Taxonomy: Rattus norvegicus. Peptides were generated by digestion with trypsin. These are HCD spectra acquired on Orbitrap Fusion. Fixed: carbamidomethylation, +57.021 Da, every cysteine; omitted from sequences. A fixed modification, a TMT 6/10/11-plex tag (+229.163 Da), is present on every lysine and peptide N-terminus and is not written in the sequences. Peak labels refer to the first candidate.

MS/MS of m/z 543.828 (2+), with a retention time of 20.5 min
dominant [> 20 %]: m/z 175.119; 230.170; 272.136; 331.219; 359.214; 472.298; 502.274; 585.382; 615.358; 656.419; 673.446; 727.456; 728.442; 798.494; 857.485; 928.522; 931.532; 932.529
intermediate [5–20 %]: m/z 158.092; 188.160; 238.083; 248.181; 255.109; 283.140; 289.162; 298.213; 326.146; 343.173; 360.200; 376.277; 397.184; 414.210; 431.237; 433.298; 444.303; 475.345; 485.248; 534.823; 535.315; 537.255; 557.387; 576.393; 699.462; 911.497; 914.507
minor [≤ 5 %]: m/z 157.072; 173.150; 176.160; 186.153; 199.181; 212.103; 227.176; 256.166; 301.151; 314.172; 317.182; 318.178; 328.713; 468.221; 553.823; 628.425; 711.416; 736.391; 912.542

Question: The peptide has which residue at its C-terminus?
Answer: Arginine, written R.

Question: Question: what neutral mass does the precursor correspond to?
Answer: That works out to 1085.641 Da: (m/z − 1.00728) × 2.

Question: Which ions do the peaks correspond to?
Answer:
| m/z | ion |
|---|---|
| 175.12 | y1 +R |
| 289.16 | y2 +N |
| 360.20 | y3 +A |
| 431.24 | y4 +A |
| 502.27 | y5 +A |
| 615.36 | y6 +I |
| 728.44 | y7 +L |
| 359.21 | b1 +E |
| 472.30 | b2 +L |
| 585.38 | b3 +I |
| 656.42 | b4 +A |
| 727.46 | b5 +A |
| 798.49 | b6 +A |
| 912.54 | b7 +N |
| 158.09 | y1-NH3 |
| 272.14 | y2-NH3 |
| 343.17 | y3-NH3 |
| 414.21 | y4-NH3 |
| 485.25 | y5-NH3 |
| 711.42 | y7-NH3 |
| 331.22 | a1 |
| 444.30 | a2 |
| 557.39 | a3 |
| 628.43 | a4 |
| 699.46 | a5 |
| 534.82 | precursor-H2O²⁺ |
| 535.32 | precursor-NH3²⁺ |
| 199.18 | LI-CO internal |
| 227.18 | LI internal |
| 256.17 | IAA internal |
| 298.21 | LIA internal |
| 230.17 | cleaved tag |

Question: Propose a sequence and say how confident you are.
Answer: ELIAAANR (high, 99%)

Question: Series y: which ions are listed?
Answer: y1, y2, y3, y4, y5, y6 and y7.

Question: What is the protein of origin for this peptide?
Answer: Metabotropic glutamate receptor 3 (Grm3, P31422), residues 283 to 290.

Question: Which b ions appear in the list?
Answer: b1, b2, b3, b4, b5, b6 and b7.